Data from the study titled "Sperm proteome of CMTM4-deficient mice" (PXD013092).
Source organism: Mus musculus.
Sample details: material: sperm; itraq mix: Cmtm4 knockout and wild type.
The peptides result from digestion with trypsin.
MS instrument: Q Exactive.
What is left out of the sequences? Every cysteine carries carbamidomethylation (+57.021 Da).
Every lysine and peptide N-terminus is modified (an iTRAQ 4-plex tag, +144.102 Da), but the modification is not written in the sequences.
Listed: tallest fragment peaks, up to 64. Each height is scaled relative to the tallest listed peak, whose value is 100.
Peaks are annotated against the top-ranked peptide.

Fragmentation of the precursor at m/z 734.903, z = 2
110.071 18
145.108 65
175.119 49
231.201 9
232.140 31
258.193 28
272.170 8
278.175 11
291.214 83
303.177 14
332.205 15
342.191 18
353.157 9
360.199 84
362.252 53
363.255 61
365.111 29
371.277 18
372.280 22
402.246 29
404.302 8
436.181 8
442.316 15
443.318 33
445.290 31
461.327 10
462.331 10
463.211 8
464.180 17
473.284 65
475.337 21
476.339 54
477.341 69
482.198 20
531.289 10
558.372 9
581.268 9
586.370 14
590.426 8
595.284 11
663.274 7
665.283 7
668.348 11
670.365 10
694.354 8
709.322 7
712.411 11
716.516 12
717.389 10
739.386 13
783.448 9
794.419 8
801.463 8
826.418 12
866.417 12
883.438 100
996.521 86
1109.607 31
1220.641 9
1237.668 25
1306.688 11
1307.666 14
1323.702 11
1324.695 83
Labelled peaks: Imm-H at 110.071; cleaved tag at 145.108; y1 at 175.119; b1 at 232.140; y2 at 303.177; a2 at 332.205; b2-H2O at 342.191; internal GSAH at 353.157; b2 at 360.199; y3 at 402.246; a3 at 445.290; b3 at 473.284; y4 at 531.289; a4 at 558.372; b4 at 586.370; y5 at 668.348; b6-H2O at 712.411; y6 at 739.386; b7-H2O at 783.448; b7 at 801.463; y7 at 826.418; y8-NH3 at 866.417; y8 at 883.438; y9 at 996.521; y10 at 1109.607; y11-NH3 at 1220.641; y11 at 1237.668
What it could be:
- SQLLGSAHEVQR (0.99)
Modified residues: only the fixed ones; Theoretical neutral mass: 1467.7916 Da; Intensity explained: 49%; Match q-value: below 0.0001; Organism: Mus musculus; Precursor neutral mass: 1467.791 Da; Residues the ladder does not order: none